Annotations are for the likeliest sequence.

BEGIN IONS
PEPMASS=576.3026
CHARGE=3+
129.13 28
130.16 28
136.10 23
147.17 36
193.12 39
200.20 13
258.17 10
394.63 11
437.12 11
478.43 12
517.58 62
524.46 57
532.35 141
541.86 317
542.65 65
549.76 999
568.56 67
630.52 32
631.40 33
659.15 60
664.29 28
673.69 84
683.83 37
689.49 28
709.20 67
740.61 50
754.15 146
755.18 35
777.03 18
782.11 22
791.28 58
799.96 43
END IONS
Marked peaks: 799.96 y15++; 129.13 b2+ +AG; 258.17 b3+ +E; 549.76 b11++
Candidates:
* AGEQRAGSEVISRGGPR [90%]
Formula: C69H119N27O25
Theoretical neutral mass: 1725.8870 Da
Share of listed intensity explained: 41%
Bonds covered: 3 of 16
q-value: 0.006
Protein match: TRIO and F-actin-binding protein (TRIOBP, Q9H2D6)
Observed mass: 1725.886 Da

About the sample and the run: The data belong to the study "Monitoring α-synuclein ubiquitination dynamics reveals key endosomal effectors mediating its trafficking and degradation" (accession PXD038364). Sample origin: Homo sapiens. Anti-alpha-synuclein immunoprecipitation, on-bead reduction, iodoacetamide alkylation, SMART Digest trypsin at 70°C; nanoLC on 50 cm EasySpray column, 60 min gradient; Orbitrap Fusion Lumos or Q Exactive, HCD with ion trap MS2, label-free MaxQuant quantification. Conditions of this sample: method: HCD, ion trap MS2, MaxQuant peak list partition of pooled runs; content: spectra pooled from all runs. Proteins were digested with trypsin. Expect fragment mass errors of up to 0.5 m/z.